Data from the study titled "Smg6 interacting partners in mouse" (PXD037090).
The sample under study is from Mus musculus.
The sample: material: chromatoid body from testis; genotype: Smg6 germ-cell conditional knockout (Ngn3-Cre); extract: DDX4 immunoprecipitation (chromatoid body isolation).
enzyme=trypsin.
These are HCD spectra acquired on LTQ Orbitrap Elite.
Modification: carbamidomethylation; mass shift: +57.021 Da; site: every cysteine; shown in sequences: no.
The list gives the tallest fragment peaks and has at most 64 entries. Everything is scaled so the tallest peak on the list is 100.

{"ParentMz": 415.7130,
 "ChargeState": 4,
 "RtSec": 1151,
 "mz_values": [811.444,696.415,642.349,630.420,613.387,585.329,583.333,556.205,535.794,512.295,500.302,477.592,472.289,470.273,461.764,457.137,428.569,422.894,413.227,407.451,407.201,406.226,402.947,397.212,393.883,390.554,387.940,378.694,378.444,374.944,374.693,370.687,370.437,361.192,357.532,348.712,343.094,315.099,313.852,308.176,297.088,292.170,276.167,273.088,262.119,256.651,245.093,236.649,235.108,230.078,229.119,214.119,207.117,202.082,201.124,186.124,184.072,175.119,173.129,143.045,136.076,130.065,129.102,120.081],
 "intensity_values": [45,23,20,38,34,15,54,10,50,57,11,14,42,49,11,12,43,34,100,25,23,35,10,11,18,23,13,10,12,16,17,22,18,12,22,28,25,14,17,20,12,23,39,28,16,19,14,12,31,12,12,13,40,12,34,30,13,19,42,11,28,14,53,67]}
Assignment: NDFNVMKDLAVHTR (very strong)
Modified residues: none | Theoretical neutral mass: 1658.8199 Da | Error: +1.8 ppm | Share of listed intensity explained: 57% | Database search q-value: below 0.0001 | Protein match: Piwi-like protein 1 (Piwil1, Q9JMB7) | Position in protein: 399-412 | Taxon: Mus musculus | Observed mass: 1658.823 Da
Peaks accounted for:
mz,ion
120.081,imm. F
175.119,y1
186.124,int. NV-CO
201.124,int. DL-CO
202.082,a2
207.117,y3++
214.119,int. NV
229.119,int. DL
230.078,b2
256.651,y4++
262.119,int. FN
276.167,y2
292.170,y5++
313.852,y8+++
348.712,y6++
357.532,y9+++
390.554,y10+++
406.226,y7++
413.227,y3
428.569,y11+++
461.764,y8-NH3++
470.273,y8++
477.592,y12+++
512.295,y4
535.794,y9++
583.333,y5
585.329,y10++
642.349,y11++
696.415,y6
811.444,y7